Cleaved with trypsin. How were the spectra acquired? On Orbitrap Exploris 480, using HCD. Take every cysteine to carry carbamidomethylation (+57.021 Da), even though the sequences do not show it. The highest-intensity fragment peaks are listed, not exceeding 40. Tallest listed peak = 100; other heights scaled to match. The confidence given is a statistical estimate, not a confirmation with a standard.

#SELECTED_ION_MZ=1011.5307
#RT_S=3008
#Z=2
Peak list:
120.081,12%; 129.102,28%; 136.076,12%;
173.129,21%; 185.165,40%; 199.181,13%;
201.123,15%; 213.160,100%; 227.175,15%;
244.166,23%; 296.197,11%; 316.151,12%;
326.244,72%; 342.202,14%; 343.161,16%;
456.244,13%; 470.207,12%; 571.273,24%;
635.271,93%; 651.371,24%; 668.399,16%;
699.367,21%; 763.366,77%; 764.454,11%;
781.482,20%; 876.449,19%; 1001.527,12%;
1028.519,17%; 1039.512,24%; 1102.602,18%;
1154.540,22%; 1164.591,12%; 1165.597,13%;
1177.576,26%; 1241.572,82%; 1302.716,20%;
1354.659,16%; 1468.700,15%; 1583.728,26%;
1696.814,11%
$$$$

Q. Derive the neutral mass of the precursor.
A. M = (m/z − 1.00728) × 2 = 2021.047 Da.

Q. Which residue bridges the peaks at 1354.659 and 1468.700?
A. Peak-to-peak difference 114.041; matches asparagine (N), residue mass 114.043.

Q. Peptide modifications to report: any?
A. Yes, it bears oxidation on M15.

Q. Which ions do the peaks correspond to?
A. 635.27 y6 | 763.37 y7 +K | 876.45 y8 +I | 1039.51 y9 +Y | 1154.54 y10 +D | 1241.57 y11 +S | 1354.66 y12 +L | 1468.70 y13 +N | 1583.73 y14 +D | 1696.81 y15 +L | 213.16 b2 +VL | 326.24 b3 +L | 668.40 b6 +LDN | 781.48 b7 +L | 316.15 y3-H2O | 571.27 y6-CH4SO | 699.37 y7-CH4SO | 1177.58 y11-CH4SO | 651.37 b6-NH3 | 764.45 b7-NH3 | 185.17 a2 | 173.13 internal LS-CO | 199.18 internal LL-CO | 201.12 internal LS | 227.18 internal LL | 342.20 internal LLD | 343.16 internal LDN | 456.24 internal LLDN | 136.08 immonium Y

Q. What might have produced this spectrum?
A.
1. VLLLDNLSDYIKPGM[+15.9949]SVE: 0.95

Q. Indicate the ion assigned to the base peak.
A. The peak at m/z 213.160 belongs to b2, i.e. the first 2 residues (VL), charge 1+.

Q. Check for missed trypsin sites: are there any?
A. None present.

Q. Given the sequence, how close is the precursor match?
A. Theory gives m/z 1011.5268; the error is then +3.8 ppm.

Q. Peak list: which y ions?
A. y6, y7, y8, y9, y10, y11, y12, y13, y14 and y15.